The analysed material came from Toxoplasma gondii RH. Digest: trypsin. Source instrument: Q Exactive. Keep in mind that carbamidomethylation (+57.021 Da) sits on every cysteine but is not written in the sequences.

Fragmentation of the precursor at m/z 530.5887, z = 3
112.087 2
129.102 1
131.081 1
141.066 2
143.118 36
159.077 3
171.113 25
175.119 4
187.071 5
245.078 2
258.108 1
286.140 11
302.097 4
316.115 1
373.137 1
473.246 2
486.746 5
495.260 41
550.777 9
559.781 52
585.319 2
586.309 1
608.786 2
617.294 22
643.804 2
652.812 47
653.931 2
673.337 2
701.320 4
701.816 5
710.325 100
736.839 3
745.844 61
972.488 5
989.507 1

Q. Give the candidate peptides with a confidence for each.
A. VADADEPTTSTGNRR
Confidence: very high

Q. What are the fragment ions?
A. 112.087 (immonium R-NH3), 131.081 (internal-TG-CO), 141.066 (internal-TG-H2O), 143.118 (a2), 159.077 (internal-TG), 171.113 (b2), 175.119 (y1), 187.071 (internal-AD), 245.078 (internal-DE), 258.108 (internal-ADA), 286.140 (b3), 302.097 (internal-DAD), 316.115 (internal-ADE), 373.137 (internal-ADAD), 486.746 (y9-NH3++), 495.260 (y9++), 550.777 (y10-H2O++), 559.781 (y10++), 585.319 (y5-H2O), 586.309 (y5-NH3), 608.786 (y11-NH3++), 617.294 (y11++), 643.804 (y12-H2O++), 652.812 (y12++), 673.337 (y6-NH3), 701.320 (y13-H2O++), 701.816 (y13-NH3++), 710.325 (y13++), 736.839 (y14-H2O++), 745.844 (y14++), 972.488 (y9-NH3), 989.507 (y9)

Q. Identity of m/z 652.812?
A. For m/z 652.812, the assignment is y12++: the last 12 residues (ADEPTTSTGNRR), charge 2+.